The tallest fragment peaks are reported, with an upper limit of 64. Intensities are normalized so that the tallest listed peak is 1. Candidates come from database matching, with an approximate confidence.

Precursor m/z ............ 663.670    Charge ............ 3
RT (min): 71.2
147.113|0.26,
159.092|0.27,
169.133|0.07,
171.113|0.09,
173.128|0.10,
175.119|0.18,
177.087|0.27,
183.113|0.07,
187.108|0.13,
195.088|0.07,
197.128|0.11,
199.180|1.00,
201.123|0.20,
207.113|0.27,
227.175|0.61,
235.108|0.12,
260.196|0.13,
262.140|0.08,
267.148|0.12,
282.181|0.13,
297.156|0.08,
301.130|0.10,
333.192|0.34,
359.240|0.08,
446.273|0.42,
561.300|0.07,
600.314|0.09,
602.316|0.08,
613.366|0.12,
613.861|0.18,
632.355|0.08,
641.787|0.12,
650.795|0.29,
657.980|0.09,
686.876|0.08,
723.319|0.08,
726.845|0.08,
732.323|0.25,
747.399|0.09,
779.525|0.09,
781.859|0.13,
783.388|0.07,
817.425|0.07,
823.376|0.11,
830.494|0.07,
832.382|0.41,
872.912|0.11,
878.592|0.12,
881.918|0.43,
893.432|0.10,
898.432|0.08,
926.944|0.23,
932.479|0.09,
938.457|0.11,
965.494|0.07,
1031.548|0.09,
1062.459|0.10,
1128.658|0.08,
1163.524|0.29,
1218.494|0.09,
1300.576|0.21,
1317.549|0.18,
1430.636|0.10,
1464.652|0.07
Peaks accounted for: 147.113 -> y1, 159.092 -> immonium W, 173.128 -> int. VT-CO, 183.113 -> int. VT-H2O, 199.180 -> a2, 201.123 -> int. VT, 227.175 -> b2, 301.130 -> int. YH, 333.192 -> y2, 446.273 -> y3, 561.300 -> y4, 641.787 -> y11-H2O 2+, 650.795 -> y11 2+, 723.319 -> y12-H2O 2+, 732.323 -> y12 2+, 781.859 -> y13 2+, 823.376 -> y14-H2O 2+, 832.382 -> y14 2+, 872.912 -> y15-H2O 2+, 881.918 -> y15 2+, 938.457 -> y16 2+, 1062.459 -> y9, 1163.524 -> y10, 1300.576 -> y11
Candidate sequences: {"LLVTVYHTDDEAADIWK": "about even, 50%", "LLVTVYHTDDEAADLWK": "about even, 50%"}

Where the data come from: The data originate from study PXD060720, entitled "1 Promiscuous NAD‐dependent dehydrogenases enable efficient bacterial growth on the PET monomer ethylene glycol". The sample is from Paracoccus denitrificans SD1. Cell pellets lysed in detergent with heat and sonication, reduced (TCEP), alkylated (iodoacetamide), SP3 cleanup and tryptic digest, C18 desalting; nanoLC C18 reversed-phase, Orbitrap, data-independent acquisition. The sample: material: cells. The peptides result from digestion with trypsin. These are HCD spectra acquired on Orbitrap Exploris 480.